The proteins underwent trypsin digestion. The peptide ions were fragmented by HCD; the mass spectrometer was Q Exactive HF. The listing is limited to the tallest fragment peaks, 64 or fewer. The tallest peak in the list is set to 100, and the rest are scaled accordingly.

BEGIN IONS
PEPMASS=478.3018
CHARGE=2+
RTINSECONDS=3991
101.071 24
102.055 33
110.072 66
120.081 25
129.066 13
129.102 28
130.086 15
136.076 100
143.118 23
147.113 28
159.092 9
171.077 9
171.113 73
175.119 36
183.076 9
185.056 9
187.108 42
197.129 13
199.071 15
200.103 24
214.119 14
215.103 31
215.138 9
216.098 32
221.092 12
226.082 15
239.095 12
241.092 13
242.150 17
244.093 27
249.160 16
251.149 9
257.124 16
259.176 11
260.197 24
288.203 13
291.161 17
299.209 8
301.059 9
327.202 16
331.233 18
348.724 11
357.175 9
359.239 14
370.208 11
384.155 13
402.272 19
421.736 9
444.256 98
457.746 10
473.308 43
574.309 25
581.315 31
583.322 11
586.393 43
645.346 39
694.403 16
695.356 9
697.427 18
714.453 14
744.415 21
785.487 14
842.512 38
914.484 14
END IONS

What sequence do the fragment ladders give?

At charge 2+, a precursor m/z of 478.3018 gives a neutral mass of 954.589 Da.

y ions in order from the C-terminus, measured from water plus a proton (19.018):
y1 147.113: +128.095 = K
y2 260.197: +113.084 = L/I
y3 331.233: +71.036 = A
y4 402.272: +71.039 = A
y5 473.308: +71.036 = A
y6 586.393: +113.085 = L/I
y7 714.453: +128.060 = Q
y8 785.487: +71.034 = A
y9 842.512: +57.025 = G
The whole peptide (MH+) lies 113.08 above the last y ion, matching L/I

The b series goes from the N-terminus, and its starting value is a proton (1.007):
b2 171.113: +170.106 = perhaps A + V, or G + L/I (order unknown)
b3 242.150: +71.037 = A
b4 370.208: +128.058 = Q

The peptide matched here is LGAQIAAALK; its mass is calculated as 954.586 Da. Caveat: nothing in these steps tells L from I.

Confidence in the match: 0.99
Peaks accounted for:
147.113,y1+
260.197,y2+
331.233,y3+
402.272,y4+
473.308,y5+
586.393,y6+
714.453,y7+
785.487,y8+
842.512,y9+
171.113,b2+
242.150,b3+
370.208,b4+
129.102,y1-H2O+
130.086,y1-NH3+
697.427,y7-NH3+
143.118,a2+
214.119,int. AAA
257.124,int. GAQ
327.202,int. IAAA
101.071,imm(Q)
Probable second peptide in the scan: NELYGYLHPATR [z=3] - y1+ 175.119, b2+ 244.093, b3+ 357.175, y4+ 444.256, y5+ 581.315, y6+ 694.403, y8+ 914.484